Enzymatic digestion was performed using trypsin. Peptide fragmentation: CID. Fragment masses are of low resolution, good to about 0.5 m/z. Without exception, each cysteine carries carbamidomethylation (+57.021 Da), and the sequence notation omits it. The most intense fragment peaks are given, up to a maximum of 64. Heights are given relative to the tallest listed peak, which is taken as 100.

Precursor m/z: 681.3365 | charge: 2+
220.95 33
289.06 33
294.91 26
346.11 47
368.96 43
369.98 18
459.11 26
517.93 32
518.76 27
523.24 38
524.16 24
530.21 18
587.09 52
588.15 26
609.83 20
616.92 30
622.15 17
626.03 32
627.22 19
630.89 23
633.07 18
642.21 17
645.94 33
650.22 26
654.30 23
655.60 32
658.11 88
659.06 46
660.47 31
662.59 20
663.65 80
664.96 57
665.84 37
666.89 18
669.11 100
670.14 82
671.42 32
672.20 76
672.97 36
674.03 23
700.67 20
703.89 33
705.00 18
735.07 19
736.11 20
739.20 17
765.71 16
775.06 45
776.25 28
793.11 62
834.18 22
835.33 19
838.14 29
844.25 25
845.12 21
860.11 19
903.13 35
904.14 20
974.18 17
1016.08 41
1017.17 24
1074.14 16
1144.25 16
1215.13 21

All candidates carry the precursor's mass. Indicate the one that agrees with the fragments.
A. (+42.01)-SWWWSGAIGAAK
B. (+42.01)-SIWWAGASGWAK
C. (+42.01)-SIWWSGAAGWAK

It is A, (+42.01)-SWWWSGAIGAAK.

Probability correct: 0.99
Peak identities:
- 672.20: precursor-H2O++
- 587.09: y7+
- 346.11: y4+
- 775.06: b5+
- 1016.08: b8+
- 903.13: b7+
- 289.06: y3+
- 616.92: y11++
- 776.25: b5+ 13C
- 459.11: y5+
- 588.15: y7+ 13C
- 1017.17: b8+ 13C
- 904.14: b7+ 13C
- 860.11: y9+
- 530.21: y6+
- 1144.25: b10+